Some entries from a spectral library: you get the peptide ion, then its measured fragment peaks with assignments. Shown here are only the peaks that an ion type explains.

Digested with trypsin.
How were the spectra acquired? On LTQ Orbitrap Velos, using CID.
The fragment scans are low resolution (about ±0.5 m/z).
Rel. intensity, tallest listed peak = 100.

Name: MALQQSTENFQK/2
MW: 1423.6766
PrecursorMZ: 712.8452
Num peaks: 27
316.2 14 b3
422.3 16 y3
444.2 24 b4
536.3 40 y4
546.5 33 y9-H2O++
555.3 25 b5-NH3 or y9++
572.4 33 b5
612.0 84 y10++
647.4 13 y5-H2O or y11++
659.4 15 b6
665.4 20 y5
704.1 37 p-H2O++
766.5 38 y6
767.5 11 y6 iso1
853.5 100 y7
854.5 40 y7 iso1
889.5 15 b8
964.5 24 y8-NH3
965.5 11 y8-NH3 iso1
981.5 100 y8
982.5 34 y8 iso1
1092.6 12 y9-NH3
1109.6 33 y9
1110.6 18 y9 iso1
1150.6 14 b10
1278.8 21 b11
1279.7 10 b11 iso1
Conf.: confident